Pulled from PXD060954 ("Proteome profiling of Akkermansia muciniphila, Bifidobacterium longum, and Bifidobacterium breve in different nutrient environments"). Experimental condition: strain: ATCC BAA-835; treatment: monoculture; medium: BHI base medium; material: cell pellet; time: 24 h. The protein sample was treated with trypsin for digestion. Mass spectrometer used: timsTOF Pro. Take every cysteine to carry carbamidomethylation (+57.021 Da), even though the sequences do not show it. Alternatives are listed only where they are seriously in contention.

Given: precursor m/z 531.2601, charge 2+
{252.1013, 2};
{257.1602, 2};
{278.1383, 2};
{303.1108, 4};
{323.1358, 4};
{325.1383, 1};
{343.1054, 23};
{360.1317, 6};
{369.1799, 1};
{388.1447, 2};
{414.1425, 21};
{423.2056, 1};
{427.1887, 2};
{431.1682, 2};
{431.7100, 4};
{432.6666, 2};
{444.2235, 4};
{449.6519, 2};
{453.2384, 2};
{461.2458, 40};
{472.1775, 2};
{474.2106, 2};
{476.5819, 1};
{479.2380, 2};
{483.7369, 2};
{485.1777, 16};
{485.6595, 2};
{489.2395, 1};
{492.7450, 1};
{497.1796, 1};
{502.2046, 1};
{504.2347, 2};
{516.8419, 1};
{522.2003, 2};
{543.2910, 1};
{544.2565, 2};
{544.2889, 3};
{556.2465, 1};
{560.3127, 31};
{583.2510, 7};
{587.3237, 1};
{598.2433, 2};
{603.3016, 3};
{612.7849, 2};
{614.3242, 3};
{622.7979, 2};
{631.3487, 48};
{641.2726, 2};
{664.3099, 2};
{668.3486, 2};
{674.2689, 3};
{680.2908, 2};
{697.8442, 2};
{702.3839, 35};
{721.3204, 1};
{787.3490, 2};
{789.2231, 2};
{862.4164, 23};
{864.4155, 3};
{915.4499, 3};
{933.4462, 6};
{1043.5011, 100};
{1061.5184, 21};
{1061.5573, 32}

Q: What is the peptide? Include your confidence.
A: QACAAVGQTR
Reliability: 0.99

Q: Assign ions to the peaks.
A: 303.1108 [int. ACA] | 343.1054 [b3-NH3] | 360.1317 [b3] | 414.1425 [b4-NH3] | 431.1682 [b4] | 431.7100 [y8++] | 461.2458 [y4] | 474.2106 [a5] | 485.1777 [b5-NH3] | 502.2046 [b5] | 543.2910 [y5-NH3] | 560.3127 [y5] | 614.3242 [y6-NH3] | 631.3487 [y6] | 641.2726 [b7-NH3] | 702.3839 [y7] | 862.4164 [y8] | 915.4499 [y9-H2O] | 933.4462 [y9]